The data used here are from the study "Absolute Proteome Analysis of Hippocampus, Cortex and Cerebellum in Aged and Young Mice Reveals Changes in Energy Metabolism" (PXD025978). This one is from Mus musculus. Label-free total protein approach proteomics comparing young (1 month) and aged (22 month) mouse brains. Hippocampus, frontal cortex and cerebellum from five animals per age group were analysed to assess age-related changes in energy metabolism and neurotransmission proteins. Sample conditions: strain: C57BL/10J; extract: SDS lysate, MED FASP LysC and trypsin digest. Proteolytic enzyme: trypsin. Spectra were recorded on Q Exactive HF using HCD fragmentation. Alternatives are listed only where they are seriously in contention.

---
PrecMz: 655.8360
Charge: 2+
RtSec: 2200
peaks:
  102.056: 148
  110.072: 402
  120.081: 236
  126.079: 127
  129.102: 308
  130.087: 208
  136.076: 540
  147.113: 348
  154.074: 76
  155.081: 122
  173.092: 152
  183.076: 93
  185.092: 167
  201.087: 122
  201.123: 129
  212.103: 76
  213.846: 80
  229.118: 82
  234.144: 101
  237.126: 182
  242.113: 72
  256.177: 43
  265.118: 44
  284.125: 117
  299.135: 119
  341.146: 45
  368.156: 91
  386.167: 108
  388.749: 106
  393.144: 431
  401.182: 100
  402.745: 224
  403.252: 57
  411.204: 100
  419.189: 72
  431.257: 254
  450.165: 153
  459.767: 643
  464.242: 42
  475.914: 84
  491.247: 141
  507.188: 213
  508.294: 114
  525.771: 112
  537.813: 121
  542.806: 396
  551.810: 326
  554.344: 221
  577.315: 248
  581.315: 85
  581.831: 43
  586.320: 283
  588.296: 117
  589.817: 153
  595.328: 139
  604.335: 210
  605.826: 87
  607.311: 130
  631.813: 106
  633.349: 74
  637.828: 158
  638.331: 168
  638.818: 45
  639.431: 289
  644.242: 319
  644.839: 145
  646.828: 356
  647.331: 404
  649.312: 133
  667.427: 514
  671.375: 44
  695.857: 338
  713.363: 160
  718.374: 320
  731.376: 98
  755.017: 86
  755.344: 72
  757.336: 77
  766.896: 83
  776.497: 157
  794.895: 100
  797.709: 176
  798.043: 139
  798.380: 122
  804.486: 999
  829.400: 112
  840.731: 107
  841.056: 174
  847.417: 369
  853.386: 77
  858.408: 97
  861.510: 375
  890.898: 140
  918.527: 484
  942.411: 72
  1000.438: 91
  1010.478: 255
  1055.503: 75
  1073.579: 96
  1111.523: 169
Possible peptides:
#1 RVLGQLHGGPSSC | 0.99
Precursor error: +1.0 ppm; Cleavages seen: 10 of 12; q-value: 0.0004; Measured neutral mass: 1309.657 Da; Peptide ends: one end was not made by the enzyme; Order not fixed by the main ion series: R1-V2, G4-Q5
Peaks accounted for: 110.07 = imm. H | 155.08 = int GP | 185.09 = int PS | 212.10 = int GGP | 242.11 = int GPS | 256.18 = b2 | 299.14 = int GGPS | 393.14 = y4 | 402.75 = b7(2+) | 431.26 = b8(2+) | 450.17 = y5 | 459.77 = b9(2+) | 507.19 = y6 | 508.29 = b10(2+) | 542.81 = b11-H2O(2+) | 551.81 = b11(2+) | 554.34 = b5 | 586.32 = b12-H2O(2+) | 595.33 = b12(2+) | 639.43 = a6 | 644.24 = y7 | 646.83 = precursor-H2O(2+) | 647.33 = precursor-NH3(2+) | 667.43 = b6 | 757.34 = y8 | 804.49 = b7 | 861.51 = b8 | 918.53 = b9 | 942.41 = y10 | 1055.50 = y11